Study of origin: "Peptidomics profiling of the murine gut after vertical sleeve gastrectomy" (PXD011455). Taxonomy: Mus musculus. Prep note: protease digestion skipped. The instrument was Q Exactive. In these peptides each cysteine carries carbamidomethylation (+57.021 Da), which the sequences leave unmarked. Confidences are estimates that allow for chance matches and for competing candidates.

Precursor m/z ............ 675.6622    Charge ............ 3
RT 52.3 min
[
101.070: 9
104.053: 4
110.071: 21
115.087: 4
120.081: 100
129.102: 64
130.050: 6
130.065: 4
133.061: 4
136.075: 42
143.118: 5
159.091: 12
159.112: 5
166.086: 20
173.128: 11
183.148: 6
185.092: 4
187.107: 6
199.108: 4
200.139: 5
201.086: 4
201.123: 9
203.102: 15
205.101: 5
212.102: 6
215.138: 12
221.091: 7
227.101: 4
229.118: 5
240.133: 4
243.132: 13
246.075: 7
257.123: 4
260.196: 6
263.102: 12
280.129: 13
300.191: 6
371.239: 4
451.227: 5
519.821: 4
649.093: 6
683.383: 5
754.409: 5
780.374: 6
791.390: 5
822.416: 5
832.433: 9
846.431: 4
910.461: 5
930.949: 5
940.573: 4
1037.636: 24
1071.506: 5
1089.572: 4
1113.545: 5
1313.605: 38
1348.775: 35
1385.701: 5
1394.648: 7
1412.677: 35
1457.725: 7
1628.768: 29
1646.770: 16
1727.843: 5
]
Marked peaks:
| m/z | ion |
|---|---|
| 101.070 | imm. Q |
| 110.071 | imm. H |
| 120.081 | imm. F |
| 136.075 | imm. Y |
| 159.112 | internal-SV-CO |
| 166.086 | y(1) |
| 187.107 | internal-SV |
| 200.139 | internal-AK |
| 201.086 | internal-EA |
| 201.123 | internal-EV-CO |
| 215.138 | a(2) |
| 229.118 | internal-EV |
| 243.132 | b(2) |
| 263.102 | y(2)-NH3 |
| 280.129 | y(2) |
| 780.374 | b(13) 2+ |
| 822.416 | b(7) |
| 1313.605 | b(11) |
| 1394.648 | b(12)-H2O |
| 1412.677 | b(12) |
| 1628.768 | b(14)-H2O |
| 1646.770 | b(14) |
| 1727.843 | b(15)-H2O |
Best hit: LEEAKNHYQAEVFSVNF
Confidence in the match: confident
Modified residues: none
Molecular formula: C92H133N23O29
Theoretical neutral mass: 2023.9640 Da
Order not fixed by the main ion series: L1-E2, E3-H7, Y8-E11